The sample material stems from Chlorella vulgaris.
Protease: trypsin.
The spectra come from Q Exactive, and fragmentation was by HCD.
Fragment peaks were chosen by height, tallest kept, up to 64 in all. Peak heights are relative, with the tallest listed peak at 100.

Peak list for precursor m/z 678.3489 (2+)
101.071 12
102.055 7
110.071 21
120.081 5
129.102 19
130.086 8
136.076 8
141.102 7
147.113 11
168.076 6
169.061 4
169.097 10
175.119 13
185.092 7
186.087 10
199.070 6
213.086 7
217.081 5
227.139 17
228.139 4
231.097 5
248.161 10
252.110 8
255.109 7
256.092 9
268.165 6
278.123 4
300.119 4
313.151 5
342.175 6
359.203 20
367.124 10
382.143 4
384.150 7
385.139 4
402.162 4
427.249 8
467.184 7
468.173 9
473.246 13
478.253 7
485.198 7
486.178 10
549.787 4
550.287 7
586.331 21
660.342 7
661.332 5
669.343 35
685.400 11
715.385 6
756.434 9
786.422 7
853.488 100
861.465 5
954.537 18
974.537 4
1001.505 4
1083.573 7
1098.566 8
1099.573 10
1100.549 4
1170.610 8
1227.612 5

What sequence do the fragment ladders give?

Precursor m/z 678.3489, charge 2+, neutral mass 1354.683 Da.

y series, C-terminal end first, starting from the mass of water plus a proton (19.018):
y1 175.119: +156.101 = R
y3 359.203: +184.084 = a gap that fits P + S (order open)
y4 473.246: +114.043 = N
y5 586.331: +113.085 = L/I
y6 685.400: +99.069 = V
y7 756.434: +71.034 = A
y8 853.488: +97.054 = P
y9 954.537: +101.049 = T
y10 1083.573: +129.036 = E
y11 1170.610: +87.037 = S
Remaining mass between the last y ion and MH+: 185.08 = a gap that fits A + N, or G + Q (order open)

The b series goes from the N-terminus, and its starting value is a proton (1.007):
b2 186.087: +185.080 = a gap that fits A + N, or G + Q (order open)
b4 402.162: +216.075 = a gap that fits D + T, or E + S (order open)

Result: {185.080}SETPAVLN{184.084}R, incomplete where a mass is shown. Leu and Ile weigh the same, so both are written L.

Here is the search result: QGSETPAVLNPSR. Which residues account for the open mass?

185.080 = QG (calculated 185.080)
184.084 = PS (calculated 184.085)
Whole peptide: calculated 1354.684 Da, measured 1354.683.

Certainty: near certain
Ion assignments:
ion	m/z
a1	101.071
immonium E	102.055
PA-CO internal	141.102
b2-H2O	168.076
b2-NH3	169.061
PA internal	169.097
y1	175.119
PS internal	185.092
b2	186.087
SE-H2O internal	199.070
ET-H2O internal	213.086
SE internal	217.081
ET internal	231.097
b3-H2O	255.109
b3-NH3	256.092
PAV internal	268.165
y3-NH3	342.175
y3	359.203
b4-H2O	384.150
b4-NH3	385.139
b4	402.162
y8^2	427.249
y4	473.246
b5-H2O	485.198
b5-NH3	486.178
y5	586.331
parent-H2O^2	669.343
y6	685.400
y7	756.434
y8	853.488
y9	954.537
y10	1083.573
y11	1170.610